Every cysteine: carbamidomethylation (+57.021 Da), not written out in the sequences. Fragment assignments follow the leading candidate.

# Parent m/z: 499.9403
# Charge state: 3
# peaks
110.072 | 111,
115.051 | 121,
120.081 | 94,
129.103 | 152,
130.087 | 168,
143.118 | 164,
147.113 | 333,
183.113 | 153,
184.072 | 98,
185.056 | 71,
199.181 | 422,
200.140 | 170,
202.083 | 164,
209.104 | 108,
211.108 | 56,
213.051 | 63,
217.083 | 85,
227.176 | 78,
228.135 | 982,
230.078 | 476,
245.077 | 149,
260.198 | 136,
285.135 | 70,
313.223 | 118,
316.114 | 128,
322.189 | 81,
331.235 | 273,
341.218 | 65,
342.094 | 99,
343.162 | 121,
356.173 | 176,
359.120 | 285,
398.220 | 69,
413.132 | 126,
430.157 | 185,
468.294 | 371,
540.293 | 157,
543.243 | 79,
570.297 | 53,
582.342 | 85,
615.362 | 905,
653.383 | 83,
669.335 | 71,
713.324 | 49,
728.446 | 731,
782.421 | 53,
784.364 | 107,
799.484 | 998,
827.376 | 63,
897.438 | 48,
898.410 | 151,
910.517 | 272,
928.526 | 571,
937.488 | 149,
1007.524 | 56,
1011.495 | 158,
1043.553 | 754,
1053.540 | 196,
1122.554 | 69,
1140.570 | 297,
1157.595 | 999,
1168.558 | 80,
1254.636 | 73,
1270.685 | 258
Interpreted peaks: 147.11 y1, 260.20 y2, 331.24 y3, 468.29 y4, 615.36 y5, 728.45 y6, 799.48 y7, 928.53 y8, 1043.55 y9, 1157.60 y10, 1270.69 y11, 115.05 b2, 228.14 b3, 341.22 b4, 129.10 y1-H2O, 130.09 y1-NH3, 313.22 y3-H2O, 910.52 y8-H2O, 1140.57 y10-NH3, 200.14 a3, 199.18 internal LI-CO, 202.08 internal ND-CO, 209.10 internal HA, 217.08 internal DE-CO, 227.18 internal LI, 230.08 internal ND, 245.08 internal DE, 285.14 internal FH, 316.11 internal DEA, 322.19 internal HAL, 343.16 internal IND, 356.17 internal FHA, 359.12 internal NDE, 398.22 internal LFH, 430.16 internal NDEA, 110.07 immonium H, 120.08 immonium F
Peptide candidates:
1. GGLINDEALFHALK	99%
PTMs: none
Molecular formula: C68H108N18O20
Mass error: +0.2 ppm
Bond coverage: 12 of 13
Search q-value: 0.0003
Protein: Hydroxyacid dehydrogenase (HWQ14_06310, A0A7H8UBS4)
Location: 234-247
Protein's organism: Enterobacter cloacae
Neutral mass: 1496.799 Da
Order taken from the database: none

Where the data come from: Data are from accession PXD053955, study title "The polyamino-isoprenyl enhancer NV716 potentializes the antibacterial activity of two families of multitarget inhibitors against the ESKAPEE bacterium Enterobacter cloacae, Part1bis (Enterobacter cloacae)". Sampled organism(s): Enterobacter cloacae. Cells treated overnight with probe plus NV716 were bead-lysed, clicked to desthiobiotin-PEG3-azide and enriched on streptavidin. Proteins ran briefly into a NuPAGE gel and were trypsin digested. LC-MS/MS ran on a Q Exactive Plus with HCD, label-free quantification. Sample details: strain: ATCC 23355; material: cell lysate; extract: streptavidin enrichment of click-labelled proteins. Peptides were generated by digestion with trypsin. Instrument for these spectra: Q Exactive Plus. Fragment m/z values are singly charged equivalents where a charge could be assigned, and as recorded otherwise.